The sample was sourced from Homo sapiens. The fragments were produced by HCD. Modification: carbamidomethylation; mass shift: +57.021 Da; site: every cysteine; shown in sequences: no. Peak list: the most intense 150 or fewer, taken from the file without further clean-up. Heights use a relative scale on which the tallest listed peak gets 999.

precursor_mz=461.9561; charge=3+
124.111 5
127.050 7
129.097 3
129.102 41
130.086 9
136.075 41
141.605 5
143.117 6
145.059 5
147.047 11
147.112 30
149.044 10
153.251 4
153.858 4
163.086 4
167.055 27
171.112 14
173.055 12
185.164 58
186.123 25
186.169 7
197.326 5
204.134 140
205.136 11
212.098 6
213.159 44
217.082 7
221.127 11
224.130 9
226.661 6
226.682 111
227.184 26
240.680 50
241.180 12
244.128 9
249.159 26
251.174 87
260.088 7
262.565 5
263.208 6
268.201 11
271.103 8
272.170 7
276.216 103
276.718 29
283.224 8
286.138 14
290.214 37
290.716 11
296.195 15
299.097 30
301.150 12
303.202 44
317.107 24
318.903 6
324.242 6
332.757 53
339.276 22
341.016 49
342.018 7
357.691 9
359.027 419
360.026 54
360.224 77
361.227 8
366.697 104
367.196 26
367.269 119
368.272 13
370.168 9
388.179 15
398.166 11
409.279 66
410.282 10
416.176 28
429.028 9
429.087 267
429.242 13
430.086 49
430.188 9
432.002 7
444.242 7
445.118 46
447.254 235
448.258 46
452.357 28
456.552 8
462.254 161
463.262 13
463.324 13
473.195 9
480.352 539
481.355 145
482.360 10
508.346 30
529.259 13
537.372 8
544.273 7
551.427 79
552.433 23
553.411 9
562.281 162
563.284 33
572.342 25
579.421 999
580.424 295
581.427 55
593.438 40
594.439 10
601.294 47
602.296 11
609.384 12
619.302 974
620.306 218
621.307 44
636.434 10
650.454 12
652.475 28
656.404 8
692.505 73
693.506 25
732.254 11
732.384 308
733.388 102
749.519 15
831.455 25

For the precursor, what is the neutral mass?
The calculation (m/z − 1.00728) × 3 returns 1382.846 Da.

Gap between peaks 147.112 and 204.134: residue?
Observed 57.022, residue mass 57.021, matched to glycine (G).

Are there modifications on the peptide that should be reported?
No, nothing to report.

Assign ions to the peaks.
129.102 = y1-H2O | 130.086 = y1-NH3 | 147.112 = y1 | 186.123 = y2-H2O | 204.134 = y2 | 205.136 = y2 13C | 224.130 = y5^2 | 244.128 = int SGV | 260.088 = int GDS | 286.138 = int LGD | 301.150 = y7-H2O^2 | 303.202 = y3 | 317.107 = int GDSG | 357.691 = y8-H2O^2 | 360.224 = y4 | 361.227 = y4 13C | 366.697 = y8^2 | 367.196 = y8^2 13C | 429.242 = y5-H2O | 447.254 = y5 | 448.258 = y5 13C | 544.273 = y6-H2O | 562.281 = y6 | 563.284 = y6 13C | 601.294 = y7-H2O | 602.296 = y7-H2O 13C | 619.302 = y7 | 620.306 = y7 13C | 621.307 = y7 13C2 | 652.475 = b6 | 732.384 = y8 | 733.388 = y8 13C

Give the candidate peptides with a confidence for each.
LIKLLALGDSGVGK
Estimated confidence: confident
Not ruled out: n/a

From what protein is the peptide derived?
Ras-related protein Rab-27B (RAB27B, O00194), residues 9 to 22.

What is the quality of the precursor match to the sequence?
The calculated value is m/z 461.9572, and the resulting error is -2.3 ppm.

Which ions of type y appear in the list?
y1, y2, y3, y4, y5, y6, y7 and y8.